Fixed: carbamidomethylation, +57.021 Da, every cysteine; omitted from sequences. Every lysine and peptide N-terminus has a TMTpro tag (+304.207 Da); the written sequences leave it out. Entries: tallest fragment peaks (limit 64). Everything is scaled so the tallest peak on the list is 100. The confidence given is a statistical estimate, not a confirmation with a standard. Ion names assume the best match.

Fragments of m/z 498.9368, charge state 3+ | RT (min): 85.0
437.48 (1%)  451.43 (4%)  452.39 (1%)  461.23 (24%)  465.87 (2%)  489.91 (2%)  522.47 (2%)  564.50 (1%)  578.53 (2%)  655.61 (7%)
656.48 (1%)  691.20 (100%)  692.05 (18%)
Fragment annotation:
ion	m/z
y1+	451.43
y7++	522.47
b5++	465.87
Peptide call: M[Oxidation]FEAMGGK
Reliability: moderate
Close rivals: MFEAM[Oxidation]GGK (very weak)
Neutral mass: 1493.789 Da

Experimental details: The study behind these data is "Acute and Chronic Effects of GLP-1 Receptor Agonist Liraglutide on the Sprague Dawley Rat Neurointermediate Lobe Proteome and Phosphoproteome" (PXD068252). This one is from Rattus norvegicus. Conditions of this sample: material: neurointermediate lobe of pituitary; strain: Sprague Dawley; fraction: 10. The enzyme used for digestion was trypsin. Precursors were fragmented using CID; instrument: Orbitrap Fusion Lumos. Fragments were measured at unit resolution, so match them within 0.5 m/z.